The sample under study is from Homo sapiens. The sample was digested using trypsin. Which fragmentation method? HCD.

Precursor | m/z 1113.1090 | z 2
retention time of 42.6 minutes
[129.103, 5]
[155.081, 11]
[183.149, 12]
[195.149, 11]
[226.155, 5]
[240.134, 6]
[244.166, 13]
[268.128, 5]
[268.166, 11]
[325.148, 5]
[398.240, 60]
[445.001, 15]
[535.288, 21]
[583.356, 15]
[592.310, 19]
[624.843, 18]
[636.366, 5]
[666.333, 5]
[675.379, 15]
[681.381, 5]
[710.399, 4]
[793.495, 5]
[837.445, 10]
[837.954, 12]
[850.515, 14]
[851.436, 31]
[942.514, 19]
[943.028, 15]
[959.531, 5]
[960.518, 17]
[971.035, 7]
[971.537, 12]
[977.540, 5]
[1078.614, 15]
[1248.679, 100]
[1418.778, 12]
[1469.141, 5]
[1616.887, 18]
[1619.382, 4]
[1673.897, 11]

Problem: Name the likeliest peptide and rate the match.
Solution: GNIGPLGPTGLPGPM(ox)GPIGKPGPK, probability 99%

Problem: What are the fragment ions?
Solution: 129.103 y1-H2O, 155.081 int(GP), 226.155 y2-H2O, 244.166 y2, 268.128 b3-NH3, 268.166 int(IGP), 325.148 b4-NH3, 398.240 y4, 535.288 b6-NH3, 583.356 y6, 592.310 b7-NH3, 624.843 y13^2, 681.381 y14^2, 793.495 y8, 850.515 y9, 942.514 y20^2, 959.531 b11-H2O, 960.518 b11-NH3, 971.035 y21^2, 971.537 y21^2 isotope, 977.540 b11, 1248.679 y13, 1418.778 y15, 1616.887 y17, 1673.897 y18

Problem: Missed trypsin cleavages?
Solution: Zero.

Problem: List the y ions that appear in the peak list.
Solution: y2, y4, y6, y8, y9, y13, y14, y15, y17, y18, y20 and y21.

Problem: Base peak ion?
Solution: The peak at m/z 1248.679 is the ion y13, which here means the last 13 residues (PGPMGPIGKPGPK), charge 1+.